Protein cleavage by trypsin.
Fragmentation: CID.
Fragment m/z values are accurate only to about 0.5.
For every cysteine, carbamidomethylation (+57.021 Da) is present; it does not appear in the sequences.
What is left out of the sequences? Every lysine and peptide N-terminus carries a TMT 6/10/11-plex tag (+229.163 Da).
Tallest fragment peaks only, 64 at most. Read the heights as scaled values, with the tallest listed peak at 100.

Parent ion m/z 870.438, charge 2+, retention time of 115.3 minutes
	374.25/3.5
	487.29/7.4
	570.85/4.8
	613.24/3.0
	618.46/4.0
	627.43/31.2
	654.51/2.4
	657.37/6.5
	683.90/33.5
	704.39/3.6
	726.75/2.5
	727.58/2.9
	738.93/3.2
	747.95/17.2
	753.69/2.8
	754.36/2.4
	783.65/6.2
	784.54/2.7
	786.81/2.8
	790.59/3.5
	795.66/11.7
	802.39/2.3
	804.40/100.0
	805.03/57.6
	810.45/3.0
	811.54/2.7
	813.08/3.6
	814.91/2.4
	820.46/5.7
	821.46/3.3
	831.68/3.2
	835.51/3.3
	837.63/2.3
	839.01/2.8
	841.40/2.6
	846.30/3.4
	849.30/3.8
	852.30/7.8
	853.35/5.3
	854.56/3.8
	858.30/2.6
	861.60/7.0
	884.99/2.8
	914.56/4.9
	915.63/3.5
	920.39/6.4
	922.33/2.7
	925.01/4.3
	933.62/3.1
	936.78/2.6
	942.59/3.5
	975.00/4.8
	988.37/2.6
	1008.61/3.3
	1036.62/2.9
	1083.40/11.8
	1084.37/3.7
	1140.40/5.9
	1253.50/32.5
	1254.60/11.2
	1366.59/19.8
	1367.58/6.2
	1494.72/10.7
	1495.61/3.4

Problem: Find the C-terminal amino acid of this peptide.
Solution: N = asparagine.

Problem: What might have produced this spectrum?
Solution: NTDGSTDYGILQIN (99%)

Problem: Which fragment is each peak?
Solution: b10 = 1253.50; b11 = 1366.59; b8 = 1083.40; b10 iso1 = 1254.60; b12 = 1494.72; y4 = 487.29; y6 = 657.37; b7 = 920.39; b11 iso1 = 1367.58; b9 = 1140.40; y7 = 820.46; b8 iso1 = 1084.37; b5 = 704.39; y3 = 374.25; b12 iso1 = 1495.61; y7 iso1 = 821.46; y9 = 1036.62; y7-H2O = 802.39

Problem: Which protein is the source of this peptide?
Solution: Lysozyme C (LYZ, P00698, Gallus gallus), residues 64 to 77.

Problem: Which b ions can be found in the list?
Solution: b5, b7, b8, b9, b10, b11 and b12.